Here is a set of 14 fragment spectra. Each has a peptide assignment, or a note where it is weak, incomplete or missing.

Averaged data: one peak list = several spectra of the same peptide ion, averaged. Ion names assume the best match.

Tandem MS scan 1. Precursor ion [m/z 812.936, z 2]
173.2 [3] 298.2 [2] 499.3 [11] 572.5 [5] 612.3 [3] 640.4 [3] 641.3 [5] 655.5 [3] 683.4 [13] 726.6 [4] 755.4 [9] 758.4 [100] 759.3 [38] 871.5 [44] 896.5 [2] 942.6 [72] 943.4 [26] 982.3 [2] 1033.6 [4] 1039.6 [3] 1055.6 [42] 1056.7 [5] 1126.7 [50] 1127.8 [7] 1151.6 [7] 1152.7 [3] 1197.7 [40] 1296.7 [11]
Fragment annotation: 173.2 -> a2+, 499.3 -> b5+, 655.5 -> a7+, 683.4 -> b7+, 726.6 -> a8+, 758.4 -> y7+, 759.3 -> y7+ 13C, 871.5 -> y8+, 942.6 -> y9+, 943.4 -> y9+ 13C, 1055.6 -> y10+, 1056.7 -> y10+ 13C, 1126.7 -> y11+, 1127.8 -> y11+ 13C, 1197.7 -> y12+, 1296.7 -> y13+
Top hit: EAQVAALAIPAAESQR (0.90)
Modifications: none | Elemental formula: C69H117N21O24 | Bond coverage: 7 of 15

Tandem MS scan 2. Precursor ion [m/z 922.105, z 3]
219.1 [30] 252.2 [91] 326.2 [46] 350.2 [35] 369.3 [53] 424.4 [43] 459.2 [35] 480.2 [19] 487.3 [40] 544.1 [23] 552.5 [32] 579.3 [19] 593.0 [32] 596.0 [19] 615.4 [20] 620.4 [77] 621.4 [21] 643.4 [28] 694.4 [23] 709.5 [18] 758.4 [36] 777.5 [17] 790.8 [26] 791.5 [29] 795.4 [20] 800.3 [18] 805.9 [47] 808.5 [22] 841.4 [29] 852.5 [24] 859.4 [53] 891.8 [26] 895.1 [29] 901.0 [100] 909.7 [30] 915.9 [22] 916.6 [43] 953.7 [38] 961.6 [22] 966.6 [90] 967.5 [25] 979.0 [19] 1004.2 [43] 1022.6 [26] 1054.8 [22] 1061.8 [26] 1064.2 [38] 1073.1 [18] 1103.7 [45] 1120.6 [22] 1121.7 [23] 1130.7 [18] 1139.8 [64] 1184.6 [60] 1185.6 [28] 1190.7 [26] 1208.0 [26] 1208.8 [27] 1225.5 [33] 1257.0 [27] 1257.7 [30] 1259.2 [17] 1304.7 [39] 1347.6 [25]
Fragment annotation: 219.1 -> b2+, 350.2 -> b3+, 487.3 -> b4+, 544.1 -> b5+, 593.0 -> b11++ or y12++, 615.4 -> a6+, 643.4 -> b6+, 709.5 -> y14++, 758.4 -> b7+, 790.8 -> b14++ or y15++, 805.9 -> y23+++, 841.4 -> b8-H2O+, 859.4 -> b8+, 953.7 -> y18++, 1004.2 -> y19++, 1061.8 -> y20++, 1130.7 -> y22-H2O++, 1139.8 -> y22++, 1184.6 -> b11+ or y12+, 1347.6 -> b12+
Top hit: M[+15.9949]AMHGVDTPIDYL[+6.0201]NSHGTSTPVGDVK (0.70) or MAM[+15.9949]HGVDTPIDYL[+6.0201]NSHGTSTPVGDVK (0.20)
Same sequence; the site is what is uncertain.

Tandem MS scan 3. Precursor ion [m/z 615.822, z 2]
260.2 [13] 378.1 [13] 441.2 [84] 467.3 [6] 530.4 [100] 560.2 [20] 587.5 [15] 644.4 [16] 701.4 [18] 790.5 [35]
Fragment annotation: 260.2 -> y2+, 441.2 -> b4+, 530.4 -> y5+, 560.2 -> y10++ or a5+, 701.4 -> b6+, 790.5 -> y7+
Top hit: Q[-17.0265]VDDFLAQALK (0.90)
Modifications: cyclisation to pyroglutamate on Q1 | Elemental formula: C56H87N13O18 | Bond coverage: 3 of 10

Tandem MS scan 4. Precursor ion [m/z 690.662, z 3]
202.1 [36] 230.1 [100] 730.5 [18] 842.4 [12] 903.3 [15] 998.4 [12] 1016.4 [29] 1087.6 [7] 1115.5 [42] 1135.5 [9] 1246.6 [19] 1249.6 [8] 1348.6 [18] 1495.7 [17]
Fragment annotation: 202.1 -> a2+, 230.1 -> b2+, 730.5 -> y6+, 1495.7 -> y13+
Top hit: NDLTMTGDYSNQHL[+6.0201]VPMK (0.55) or anything else (0.45)

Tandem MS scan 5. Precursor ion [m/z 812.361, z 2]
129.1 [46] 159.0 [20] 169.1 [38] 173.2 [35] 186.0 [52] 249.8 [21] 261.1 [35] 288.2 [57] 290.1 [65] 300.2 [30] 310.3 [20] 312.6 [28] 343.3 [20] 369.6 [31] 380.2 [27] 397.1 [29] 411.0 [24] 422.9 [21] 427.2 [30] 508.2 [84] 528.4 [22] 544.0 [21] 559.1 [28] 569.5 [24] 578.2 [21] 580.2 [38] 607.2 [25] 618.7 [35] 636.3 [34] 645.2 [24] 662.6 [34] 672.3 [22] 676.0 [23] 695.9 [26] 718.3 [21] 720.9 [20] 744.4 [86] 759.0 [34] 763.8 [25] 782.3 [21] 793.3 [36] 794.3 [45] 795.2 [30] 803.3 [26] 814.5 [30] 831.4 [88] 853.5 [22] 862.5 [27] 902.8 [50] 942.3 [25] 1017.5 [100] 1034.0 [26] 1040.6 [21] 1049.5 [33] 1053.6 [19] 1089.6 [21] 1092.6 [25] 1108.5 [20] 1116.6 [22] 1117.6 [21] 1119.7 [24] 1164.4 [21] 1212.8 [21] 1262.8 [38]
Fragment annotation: 159.0 -> imm W, 290.1 -> y2+, 380.2 -> b4+, 508.2 -> b5+, 607.2 -> b6+, 744.4 -> y6+, 793.3 -> b7+, 803.3 -> parent-H2O++, 831.4 -> y7+, 1017.5 -> y8+, 1116.6 -> y9+
Top hit: Q[-17.0265]PNGQVWSPQNDDR (0.90)
Modifications: cyclisation to pyroglutamate on Q1 | Elemental formula: C68H98N22O25 | Bond coverage: 6 of 13

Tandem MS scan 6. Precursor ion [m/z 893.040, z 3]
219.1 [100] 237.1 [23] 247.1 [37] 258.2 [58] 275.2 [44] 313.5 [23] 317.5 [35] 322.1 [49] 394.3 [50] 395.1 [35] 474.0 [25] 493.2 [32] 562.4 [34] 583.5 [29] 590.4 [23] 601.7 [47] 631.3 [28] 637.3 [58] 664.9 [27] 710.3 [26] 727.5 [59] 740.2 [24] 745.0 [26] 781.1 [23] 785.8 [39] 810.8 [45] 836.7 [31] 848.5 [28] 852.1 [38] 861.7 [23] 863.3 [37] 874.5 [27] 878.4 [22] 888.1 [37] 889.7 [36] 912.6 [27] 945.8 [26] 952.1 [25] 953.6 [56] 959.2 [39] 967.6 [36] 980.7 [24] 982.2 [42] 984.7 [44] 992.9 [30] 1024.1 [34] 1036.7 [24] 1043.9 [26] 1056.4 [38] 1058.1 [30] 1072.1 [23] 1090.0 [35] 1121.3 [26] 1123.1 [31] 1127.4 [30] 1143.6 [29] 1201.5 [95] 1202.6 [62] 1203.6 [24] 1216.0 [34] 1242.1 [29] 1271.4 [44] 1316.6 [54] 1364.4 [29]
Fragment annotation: 219.1 -> a2+, 247.1 -> b2+, 275.2 -> y2+, 394.3 -> b3+, 493.2 -> b4+, 590.4 -> y5+, 727.5 -> y6+, 781.1 -> y13++, 1201.5 -> y10+, 1202.6 -> y10+ 13C, 1216.0 -> y20++, 1316.6 -> y11+
Top hit: M[+15.9949]VM[+15.9949]VSEFFNEDDPDFDHSLDQK (0.90)
Modifications: oxidation on M1 and oxidation on M3 | Elemental formula: C115H165N27O43S2 | Bond coverage: 9 of 21

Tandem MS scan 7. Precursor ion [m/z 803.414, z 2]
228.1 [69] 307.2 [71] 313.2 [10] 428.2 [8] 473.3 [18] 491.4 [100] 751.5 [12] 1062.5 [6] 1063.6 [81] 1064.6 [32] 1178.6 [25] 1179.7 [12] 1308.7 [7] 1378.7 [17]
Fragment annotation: 228.1 -> b2+, 428.2 -> b4+, 751.5 -> y7+, 1063.6 -> y10+, 1064.6 -> y10+ 13C, 1178.6 -> y11+, 1179.7 -> y11+ 13C, 1378.7 -> y13+
Top hit: INAEDPNTFL[+6.0201]PSPGK (0.90)
Modifications: a heavy SILAC label on L10 | Elemental formula: C65[13C]6H110N18O24 | Bond coverage: 4 of 14

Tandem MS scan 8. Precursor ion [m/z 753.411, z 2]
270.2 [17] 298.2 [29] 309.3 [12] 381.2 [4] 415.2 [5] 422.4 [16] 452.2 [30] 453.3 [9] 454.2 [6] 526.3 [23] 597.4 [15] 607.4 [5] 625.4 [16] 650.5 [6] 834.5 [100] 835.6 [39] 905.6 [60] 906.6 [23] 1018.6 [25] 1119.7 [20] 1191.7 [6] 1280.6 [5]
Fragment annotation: 298.2 -> b3-H2O+, 422.4 -> y4+, 650.5 -> y6+, 834.5 -> y8+, 835.6 -> y8+ 13C, 905.6 -> y9+, 906.6 -> y9+ 13C, 1018.6 -> y10+, 1119.7 -> y11+
Top hit: EGEATLAPSLDL[+6.0201]VGK (0.90)
Modifications: a heavy SILAC label on L12 | Elemental formula: C59[13C]6H110N16O24 | Bond coverage: 6 of 14

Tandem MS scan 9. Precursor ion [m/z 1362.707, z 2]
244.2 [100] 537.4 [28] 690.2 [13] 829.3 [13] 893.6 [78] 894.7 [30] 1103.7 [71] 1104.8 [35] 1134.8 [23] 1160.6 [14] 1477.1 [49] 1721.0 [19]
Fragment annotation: 244.2 -> y2+, 537.4 -> y5-H2O+, 893.6 -> y9+, 894.7 -> y9+ 13C, 1103.7 -> y11+, 1104.8 -> y11+ 13C
Top hit: NWSGFGGALDMLEENPLPAVAVVIPK (0.60) or anything else (0.40)

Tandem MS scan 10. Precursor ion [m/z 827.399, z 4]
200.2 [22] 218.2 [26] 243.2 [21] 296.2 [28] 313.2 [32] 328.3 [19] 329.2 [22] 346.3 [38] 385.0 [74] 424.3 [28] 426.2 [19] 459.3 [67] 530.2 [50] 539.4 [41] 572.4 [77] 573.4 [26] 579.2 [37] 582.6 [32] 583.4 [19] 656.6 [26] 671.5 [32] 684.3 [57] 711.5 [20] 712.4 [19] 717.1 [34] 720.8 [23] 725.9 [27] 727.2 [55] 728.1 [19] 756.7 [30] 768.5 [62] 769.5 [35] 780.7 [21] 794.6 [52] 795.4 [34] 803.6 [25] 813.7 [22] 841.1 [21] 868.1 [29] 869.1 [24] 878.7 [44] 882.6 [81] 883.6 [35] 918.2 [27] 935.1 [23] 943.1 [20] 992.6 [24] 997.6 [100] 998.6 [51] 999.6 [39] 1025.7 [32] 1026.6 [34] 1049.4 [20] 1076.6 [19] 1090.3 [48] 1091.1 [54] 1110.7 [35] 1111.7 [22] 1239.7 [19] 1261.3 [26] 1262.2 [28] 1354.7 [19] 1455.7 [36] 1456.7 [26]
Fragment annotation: 200.2 -> b2+ or y2-H2O+, 218.2 -> y2+, 296.2 -> b3-NH3+, 313.2 -> b3+, 328.3 -> y3-H2O+, 329.2 -> y3-NH3+, 346.3 -> y3+, 385.0 -> y7++, 459.3 -> y4+, 572.4 -> y5+, 573.4 -> y5+ 13C, 671.5 -> y6+, 768.5 -> y7+, 769.5 -> y7+ 13C, 803.6 -> b15++, 868.1 -> b16-H2O++, 882.6 -> y9+, 883.6 -> y9+ 13C, 997.6 -> y10+, 998.6 -> y10+ 13C, 1110.7 -> y11+, 1111.7 -> y11+ 13C, 1239.7 -> y12+, 1261.3 -> b24-H2O++, 1354.7 -> y13+, 1455.7 -> y14+, 1456.7 -> y14+ 13C
Top hit: QALEN[+0.9840]GDEEHGTSVHFVTDELDGGPVILQAK (0.99)
Modifications: deamidation on N5 | Elemental formula: C142H220N38O53 | Bond coverage: 14 of 30

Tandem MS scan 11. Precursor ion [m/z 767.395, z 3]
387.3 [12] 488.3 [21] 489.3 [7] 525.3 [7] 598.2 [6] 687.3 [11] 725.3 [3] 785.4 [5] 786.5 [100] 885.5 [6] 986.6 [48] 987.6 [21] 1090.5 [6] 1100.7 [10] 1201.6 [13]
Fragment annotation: 687.3 -> b8+, 885.5 -> b10-NH3+, 986.6 -> y10+, 987.6 -> y10+ 13C, 1201.6 -> b13+
Top hit: GEATADAAQSDALLSL[+6.0201]GGAITAYK (0.60) or anything else (0.40)

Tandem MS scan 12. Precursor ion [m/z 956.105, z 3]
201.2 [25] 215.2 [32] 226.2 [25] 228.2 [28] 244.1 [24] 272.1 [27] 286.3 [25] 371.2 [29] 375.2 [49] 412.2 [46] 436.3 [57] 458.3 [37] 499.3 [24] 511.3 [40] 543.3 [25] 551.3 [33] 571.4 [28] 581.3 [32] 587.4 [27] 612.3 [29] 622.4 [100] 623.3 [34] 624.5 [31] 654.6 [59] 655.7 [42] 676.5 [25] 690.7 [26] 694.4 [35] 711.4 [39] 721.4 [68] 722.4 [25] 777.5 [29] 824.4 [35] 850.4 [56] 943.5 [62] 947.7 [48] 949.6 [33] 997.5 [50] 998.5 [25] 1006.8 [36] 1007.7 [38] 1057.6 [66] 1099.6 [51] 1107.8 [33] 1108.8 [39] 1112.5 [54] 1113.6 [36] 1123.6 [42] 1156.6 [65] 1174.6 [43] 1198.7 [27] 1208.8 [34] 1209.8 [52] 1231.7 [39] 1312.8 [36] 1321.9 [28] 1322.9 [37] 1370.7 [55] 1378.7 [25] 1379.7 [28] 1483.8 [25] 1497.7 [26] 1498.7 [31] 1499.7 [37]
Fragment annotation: 201.2 -> b2+, 272.1 -> y2-NH3+, 436.3 -> y3+, 499.3 -> y8++, 551.3 -> y4+, 612.3 -> b6+, 622.4 -> y5+, 623.3 -> y5+ 13C, 711.4 -> b7+, 721.4 -> y6+, 722.4 -> y6+ 13C, 824.4 -> b8+, 850.4 -> y7+, 997.5 -> y8+, 998.5 -> y8+ 13C, 1112.5 -> y9+, 1113.6 -> y9+ 13C, 1378.7 -> b13-H2O+, 1379.7 -> b13-NH3+, 1483.8 -> a14+
Top hit: ISPQGEVINDTLEDDQDFEVADFNR (0.90)
Modifications: none | Elemental formula: C122H184N32O48 | Bond coverage: 11 of 24

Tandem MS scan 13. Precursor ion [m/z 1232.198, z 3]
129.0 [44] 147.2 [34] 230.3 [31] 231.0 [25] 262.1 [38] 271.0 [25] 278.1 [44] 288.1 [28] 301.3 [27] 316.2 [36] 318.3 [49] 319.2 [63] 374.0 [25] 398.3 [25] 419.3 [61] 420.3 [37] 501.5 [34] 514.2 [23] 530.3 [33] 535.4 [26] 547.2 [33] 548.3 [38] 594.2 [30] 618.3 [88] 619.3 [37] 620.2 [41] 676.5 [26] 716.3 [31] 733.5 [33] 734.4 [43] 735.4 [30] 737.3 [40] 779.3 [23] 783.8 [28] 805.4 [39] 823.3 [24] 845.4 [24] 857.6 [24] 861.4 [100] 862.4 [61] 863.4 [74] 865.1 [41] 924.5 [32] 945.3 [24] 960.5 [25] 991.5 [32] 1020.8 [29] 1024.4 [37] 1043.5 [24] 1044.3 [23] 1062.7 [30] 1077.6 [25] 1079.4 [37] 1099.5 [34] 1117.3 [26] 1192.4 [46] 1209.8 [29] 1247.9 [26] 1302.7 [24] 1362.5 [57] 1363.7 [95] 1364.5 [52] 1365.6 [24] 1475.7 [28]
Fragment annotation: 147.2 -> y1+, 262.1 -> y2+, 288.1 -> b3+, 319.2 -> y3+, 420.3 -> y4+, 548.3 -> y5+, 619.3 -> y6+, 734.4 -> y7+, 805.4 -> y8+, 845.4 -> b8+, 991.5 -> y10+, 1099.5 -> b11-NH3+, 1192.4 -> y12+, 1363.7 -> y14+, 1364.5 -> y14+ 13C
Top hit: GETQINSDLTGYGQWEYNFQGNNSEGADAQTGN[+0.9840]K (0.90)
Modifications: deamidation on N33 | Elemental formula: C155H224N44O62 | Bond coverage: 13 of 33

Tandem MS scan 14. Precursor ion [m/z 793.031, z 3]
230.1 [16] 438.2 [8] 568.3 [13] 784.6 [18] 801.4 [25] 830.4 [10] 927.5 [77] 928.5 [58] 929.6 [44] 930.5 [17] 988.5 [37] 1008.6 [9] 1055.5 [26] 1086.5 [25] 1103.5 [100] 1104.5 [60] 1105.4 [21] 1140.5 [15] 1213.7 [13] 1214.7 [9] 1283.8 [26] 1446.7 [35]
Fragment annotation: 230.1 -> b2+, 801.4 -> b7-NH3+, 988.5 -> y9+, 1086.5 -> y10-NH3+, 1103.5 -> y10+, 1104.5 -> y10+ 13C, 1446.7 -> y13+ or b13+
Top hit: NDQLFAEIDDLN[+0.9840]GGQEALEER (0.60) or anything else (0.40)

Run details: The sample comes from Escherichia coli. Fragmented using HCD. The fragment scans are low resolution (about ±0.5 m/z).